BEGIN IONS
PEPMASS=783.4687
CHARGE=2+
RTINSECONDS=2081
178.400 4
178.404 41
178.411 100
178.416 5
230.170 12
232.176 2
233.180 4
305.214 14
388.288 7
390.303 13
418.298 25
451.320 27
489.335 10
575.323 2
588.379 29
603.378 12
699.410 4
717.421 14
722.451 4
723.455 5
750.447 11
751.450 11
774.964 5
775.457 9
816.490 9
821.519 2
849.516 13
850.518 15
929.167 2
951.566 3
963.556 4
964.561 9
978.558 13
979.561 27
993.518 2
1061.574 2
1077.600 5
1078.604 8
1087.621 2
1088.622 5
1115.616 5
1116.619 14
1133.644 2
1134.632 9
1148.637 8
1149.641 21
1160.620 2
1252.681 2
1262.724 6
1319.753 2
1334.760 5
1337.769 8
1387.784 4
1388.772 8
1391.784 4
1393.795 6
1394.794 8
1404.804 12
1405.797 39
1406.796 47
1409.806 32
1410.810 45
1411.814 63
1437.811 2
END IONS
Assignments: 451.320 [y1 +K[TMTpro]]; 588.379 [y2 +H]; 717.421 [y3 +E]; 816.490 [y4 +V]; 963.556 [y5 +F]; 1077.600 [y6 +N]; 1148.637 [y7 +A]; 418.298 [b1 +[TMTpro]-I]; 489.335 [b2 +A]; 603.378 [b3 +N]; 750.447 [b4 +F]; 849.516 [b5 +V]; 978.558 [b6 +E]; 1115.616 [b7 +H]; 699.410 [y3-H2O]; 390.303 [a1]; 722.451 [a4]; 821.519 [a5]; 1087.621 [a7]; 305.214 [cleaved tag]
Proposed peptide: [TMTpro]-IANFVEHK[TMTpro], secure, 99%
Chemical formula: C60[13C]14H118N14[15N]4O18
Error: +0.4 ppm
From protein: SEC23-interacting protein (SEC23IP, Q9Y6Y8)
Residues whose order the peaks leave open: none

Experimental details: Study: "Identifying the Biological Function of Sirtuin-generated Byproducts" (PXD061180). Sample from Homo sapiens. Proteolysis: trypsin. Fragmentation by HCD; spectra measured on Orbitrap Fusion Lumos.